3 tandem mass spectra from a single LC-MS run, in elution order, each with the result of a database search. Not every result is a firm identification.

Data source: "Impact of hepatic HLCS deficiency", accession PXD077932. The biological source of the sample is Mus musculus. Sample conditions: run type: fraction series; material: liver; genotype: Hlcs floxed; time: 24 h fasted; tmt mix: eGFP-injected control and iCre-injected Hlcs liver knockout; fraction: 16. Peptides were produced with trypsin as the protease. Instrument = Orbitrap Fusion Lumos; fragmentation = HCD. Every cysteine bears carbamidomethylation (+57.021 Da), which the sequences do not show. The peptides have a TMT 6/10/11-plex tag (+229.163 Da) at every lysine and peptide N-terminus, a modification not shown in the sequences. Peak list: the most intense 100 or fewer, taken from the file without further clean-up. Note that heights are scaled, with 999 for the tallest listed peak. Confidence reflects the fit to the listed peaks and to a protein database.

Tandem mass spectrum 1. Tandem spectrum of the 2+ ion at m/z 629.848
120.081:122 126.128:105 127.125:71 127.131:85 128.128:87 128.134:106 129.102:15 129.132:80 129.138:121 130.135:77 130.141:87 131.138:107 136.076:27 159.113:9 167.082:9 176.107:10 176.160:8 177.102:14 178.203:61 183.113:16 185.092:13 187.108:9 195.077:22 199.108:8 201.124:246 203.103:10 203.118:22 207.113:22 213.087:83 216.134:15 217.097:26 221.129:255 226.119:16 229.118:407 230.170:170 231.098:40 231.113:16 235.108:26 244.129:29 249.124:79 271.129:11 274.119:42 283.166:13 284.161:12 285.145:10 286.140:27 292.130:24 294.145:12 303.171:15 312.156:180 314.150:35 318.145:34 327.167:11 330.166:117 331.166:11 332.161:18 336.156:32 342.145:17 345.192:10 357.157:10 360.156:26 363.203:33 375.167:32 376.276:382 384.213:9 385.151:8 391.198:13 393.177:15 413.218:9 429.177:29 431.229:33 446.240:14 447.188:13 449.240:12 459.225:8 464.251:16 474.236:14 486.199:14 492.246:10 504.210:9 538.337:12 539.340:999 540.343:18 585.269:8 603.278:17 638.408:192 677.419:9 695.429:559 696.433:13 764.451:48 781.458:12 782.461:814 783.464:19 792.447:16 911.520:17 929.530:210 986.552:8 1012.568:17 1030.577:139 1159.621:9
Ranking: unassigned

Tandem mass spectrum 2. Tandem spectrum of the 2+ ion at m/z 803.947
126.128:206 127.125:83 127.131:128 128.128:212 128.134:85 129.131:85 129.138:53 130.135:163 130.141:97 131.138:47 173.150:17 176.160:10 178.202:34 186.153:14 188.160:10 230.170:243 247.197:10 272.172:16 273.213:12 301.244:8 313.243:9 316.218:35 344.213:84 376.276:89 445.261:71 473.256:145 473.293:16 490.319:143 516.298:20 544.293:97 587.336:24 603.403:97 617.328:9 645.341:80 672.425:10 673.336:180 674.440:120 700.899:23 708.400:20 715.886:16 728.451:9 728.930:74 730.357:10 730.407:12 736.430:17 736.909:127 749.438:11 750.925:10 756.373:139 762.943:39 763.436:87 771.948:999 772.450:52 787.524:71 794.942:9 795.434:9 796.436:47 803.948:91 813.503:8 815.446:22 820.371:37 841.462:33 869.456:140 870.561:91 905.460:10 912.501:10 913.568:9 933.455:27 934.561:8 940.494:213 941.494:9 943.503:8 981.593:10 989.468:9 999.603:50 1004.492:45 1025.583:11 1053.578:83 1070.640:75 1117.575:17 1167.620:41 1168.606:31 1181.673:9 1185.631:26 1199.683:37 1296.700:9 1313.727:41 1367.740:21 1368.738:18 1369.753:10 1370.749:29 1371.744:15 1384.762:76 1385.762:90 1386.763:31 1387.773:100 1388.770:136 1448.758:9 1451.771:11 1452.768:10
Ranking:
* NEAEM(+15.99)LAINK | 99%
Assignments:
p-CH4SO^2: 771.948
tag ion: 230.170
b7-CH4SO: 940.494
reporter: 128.128
reporter: 126.128
b4: 673.336
reporter: 130.135
b2: 473.256
y2: 490.319
b6-CH4SO: 869.456
b5-CH4SO: 756.373
reporter: 127.131
y4: 674.440
b3: 544.293
y3: 603.403
reporter: 130.141
p^2: 803.948
y6-CH4SO: 870.561
y1: 376.276
reporter: 129.131
reporter: 128.134
b1: 344.213
reporter: 127.125
b8-CH4SO: 1053.578
a4: 645.341
y8-CH4SO: 1070.640
y5: 787.524
a2: 445.261
reporter: 129.138
p-CH4SO^2 iso1: 772.450
y7-CH4SO: 999.603
reporter: 131.138
b7: 1004.492
b9-CH4SO: 1167.620
b5: 820.371
y9-CH4SO: 1199.683
a1: 316.218
b6: 933.455
a3: 516.298
b8: 1117.575
y2-NH3: 473.293
a6: 905.460
p-NH3^2: 795.434
p-H2O^2: 794.942
b7-CH4SO iso1: 941.494
y6: 934.561

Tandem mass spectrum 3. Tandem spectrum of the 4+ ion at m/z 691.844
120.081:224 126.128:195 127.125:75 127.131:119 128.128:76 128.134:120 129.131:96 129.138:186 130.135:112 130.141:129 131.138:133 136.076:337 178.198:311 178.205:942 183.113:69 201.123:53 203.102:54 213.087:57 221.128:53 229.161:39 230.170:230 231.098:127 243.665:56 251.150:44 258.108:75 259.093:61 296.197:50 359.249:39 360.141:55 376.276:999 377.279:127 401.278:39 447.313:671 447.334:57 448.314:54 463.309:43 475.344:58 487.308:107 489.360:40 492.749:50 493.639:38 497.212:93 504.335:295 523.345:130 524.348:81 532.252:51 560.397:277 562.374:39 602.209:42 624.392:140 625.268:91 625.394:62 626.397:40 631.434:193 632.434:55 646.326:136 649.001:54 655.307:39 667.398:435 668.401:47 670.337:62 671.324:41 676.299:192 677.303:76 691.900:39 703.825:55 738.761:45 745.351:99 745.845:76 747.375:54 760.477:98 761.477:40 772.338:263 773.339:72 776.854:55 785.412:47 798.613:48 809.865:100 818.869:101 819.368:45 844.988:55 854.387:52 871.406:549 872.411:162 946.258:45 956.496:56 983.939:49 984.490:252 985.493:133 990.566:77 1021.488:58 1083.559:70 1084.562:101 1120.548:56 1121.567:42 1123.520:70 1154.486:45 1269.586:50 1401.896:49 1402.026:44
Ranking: unidentified